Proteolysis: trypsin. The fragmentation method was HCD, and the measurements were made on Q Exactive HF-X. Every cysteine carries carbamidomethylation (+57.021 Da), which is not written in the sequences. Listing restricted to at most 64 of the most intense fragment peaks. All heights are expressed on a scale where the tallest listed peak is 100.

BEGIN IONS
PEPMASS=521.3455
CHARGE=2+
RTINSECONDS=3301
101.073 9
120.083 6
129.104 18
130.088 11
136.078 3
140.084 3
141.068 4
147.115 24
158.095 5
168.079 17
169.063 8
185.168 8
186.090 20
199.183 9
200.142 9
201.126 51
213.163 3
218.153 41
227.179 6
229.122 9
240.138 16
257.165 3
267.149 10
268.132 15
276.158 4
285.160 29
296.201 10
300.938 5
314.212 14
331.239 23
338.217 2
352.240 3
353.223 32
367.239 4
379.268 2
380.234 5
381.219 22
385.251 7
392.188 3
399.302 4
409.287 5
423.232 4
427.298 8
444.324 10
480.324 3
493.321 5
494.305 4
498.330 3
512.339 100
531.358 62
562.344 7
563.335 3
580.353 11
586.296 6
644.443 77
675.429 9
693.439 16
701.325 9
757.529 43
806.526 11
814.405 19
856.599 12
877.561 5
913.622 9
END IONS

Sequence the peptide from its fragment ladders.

Precursor: m/z 521.3455; charge: 2+; neutral mass: 1040.676 Da.

y series, C-terminal residue first, counted from water plus a proton (19.018):
y1 147.115: +128.097 = K
y2 218.153: +71.038 = A
y3 331.239: +113.086 = L/I
y4 444.324: +113.085 = L/I
y5 531.358: +87.034 = S
y6 644.443: +113.085 = L/I
y7 757.529: +113.086 = L/I
y8 856.599: +99.070 = V
y9 913.622: +57.023 = G
Step from the final y ion to the whole peptide (MH+): 128.06 = Q

Reading the b ions from the N-terminus, with a proton (1.007) as the start:
b2 186.090: +185.083 = a gap that could be A + N, or G + Q
b3 285.160: +99.070 = V

The spectrum matches QGVILSIIAK, whose calculated mass is 1040.659 Da. The masses do not tell L from I, so that choice is not read from the ladders.

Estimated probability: 99%
What each peak is: 147.115 is y1 | 218.153 is y2 | 331.239 is y3 | 444.324 is y4 | 531.358 is y5 | 644.443 is y6 | 757.529 is y7 | 379.268 is y7(2+) | 856.599 is y8 | 913.622 is y9 | 186.090 is b2 | 285.160 is b3 | 129.104 is y1-H2O | 130.088 is y1-NH3 | 200.142 is y2-H2O | 201.126 is y2-NH3 | 314.212 is y3-NH3 | 427.298 is y4-NH3 | 168.079 is b2-H2O | 169.063 is b2-NH3 | 267.149 is b3-H2O | 268.132 is b3-NH3 | 380.234 is b4-H2O | 381.219 is b4-NH3 | 493.321 is b5-H2O | 494.305 is b5-NH3 | 580.353 is b6-H2O | 693.439 is b7-H2O | 806.526 is b8-H2O | 877.561 is b9-H2O | 101.073 is a1 | 158.095 is a2 | 257.165 is a3 | 512.339 is precursor-H2O(2+) | 185.168 is int. VI-CO | 199.183 is int. IL-CO | 213.163 is int. VI | 227.179 is int. IL | 385.251 is int. SIIA